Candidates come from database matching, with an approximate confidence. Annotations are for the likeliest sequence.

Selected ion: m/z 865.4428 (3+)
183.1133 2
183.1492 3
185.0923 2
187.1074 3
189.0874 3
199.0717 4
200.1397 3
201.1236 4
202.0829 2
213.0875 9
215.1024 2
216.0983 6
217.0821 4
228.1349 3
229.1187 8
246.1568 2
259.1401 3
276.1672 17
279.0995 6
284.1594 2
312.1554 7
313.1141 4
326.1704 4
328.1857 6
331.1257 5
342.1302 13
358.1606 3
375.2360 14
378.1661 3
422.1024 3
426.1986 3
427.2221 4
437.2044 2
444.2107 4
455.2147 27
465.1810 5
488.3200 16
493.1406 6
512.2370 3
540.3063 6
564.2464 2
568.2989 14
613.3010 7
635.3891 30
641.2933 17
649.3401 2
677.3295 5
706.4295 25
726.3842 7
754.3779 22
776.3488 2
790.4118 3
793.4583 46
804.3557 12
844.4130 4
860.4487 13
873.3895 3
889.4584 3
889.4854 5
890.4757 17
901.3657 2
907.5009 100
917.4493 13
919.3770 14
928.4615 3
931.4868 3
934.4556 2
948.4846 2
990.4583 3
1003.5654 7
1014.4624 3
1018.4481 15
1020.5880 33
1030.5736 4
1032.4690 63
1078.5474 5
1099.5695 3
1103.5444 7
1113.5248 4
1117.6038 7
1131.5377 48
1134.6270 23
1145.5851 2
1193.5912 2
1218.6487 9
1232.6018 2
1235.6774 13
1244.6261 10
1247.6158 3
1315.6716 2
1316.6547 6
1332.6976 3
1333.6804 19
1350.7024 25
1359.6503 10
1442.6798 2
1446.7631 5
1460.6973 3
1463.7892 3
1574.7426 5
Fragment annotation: y8 = 907.5009 | b8 = 1032.4690 | b9 = 1131.5377 | y7 = 793.4583 | y9 = 1020.5880 | y5 = 635.3891 | b4 = 455.2147 | y12 = 1350.7024 | y6 = 706.4295 | y10 = 1134.6270 | b6 = 754.3779 | y12-NH3 = 1333.6804 | y8-NH3 = 890.4757 | PDELW internal = 641.2933 | y2 = 276.1672 | y4 = 488.3200 | b5 = 568.2989 | y3 = 375.2360 | y11 = 1235.6774 | PDE internal = 342.1302 | b7 = 917.4493 | PDELWY internal = 804.3557 | b11 = 1359.6503 | b10 = 1244.6261 | y11-NH3 = 1218.6487 | PD internal = 213.0875 | ID internal = 229.1187 | a6 = 726.3842 | y9-NH3 = 1003.5654 | a9 = 1103.5444 | y10-NH3 = 1117.6038 | a5 = 540.3063 | YD internal = 279.0995 | DVI internal = 328.1857 | TN internal = 216.0983 | y13-NH3 = 1446.7631 | y8-H2O = 889.4854 | b13 = 1574.7426 | WYD internal = 465.1810 | DTN internal = 331.1257 | b9-H2O = 1113.5248 | a4 = 427.2221 | DTN-H2O internal = 313.1141 | DT internal = 217.0821 | b3 = 326.1704 | DT-H2O internal = 199.0717 | VT internal = 201.1236 | IDTN internal = 444.2107 | NL-CO internal = 200.1397 | b12 = 1460.6973 | y2-NH3 = 259.1401 | y12-H2O = 1332.6976 | NL internal = 228.1349 | a2 = 183.1492 | DT-CO internal = 189.0874 | YDV internal = 378.1661 | b8-H2O = 1014.4624 | y13 = 1463.7892 | DV-CO internal = 187.1074 | DEL internal = 358.1606 | NS internal = 202.0829 | b12-H2O = 1442.6798 | WYDV internal = 564.2464 | VT-H2O internal = 183.1133 | DV internal = 215.1024 | b4-H2O = 437.2044 | PD-CO internal = 185.0923 | y21-NH3^2+ = 1232.6018
Peptide: IPDELWYDVIDTNLNSAFLVTR 99%
Monoisotopic mass: 2593.3064 Da
Precursor error: +0.1 ppm
Intensity explained: 85%
Cleavages seen: 18 of 21
Protein: Ketoacyl reductase (actIII1, A0ABY3YSU2)
Organism: Streptomyces rimosus
Observed mass: 2593.307 Da
Residues whose order the peaks leave open: I1-D3, T21-R22

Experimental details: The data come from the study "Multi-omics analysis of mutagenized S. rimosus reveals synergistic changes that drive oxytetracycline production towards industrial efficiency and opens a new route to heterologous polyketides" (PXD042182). The sample is from Streptomyces rimosus subsp. rimosus. Proteins were cut into peptides with trypsin. MS used: Q Exactive HF. Fragment peaks have been charge-reduced to 1+ wherever their charge could be determined.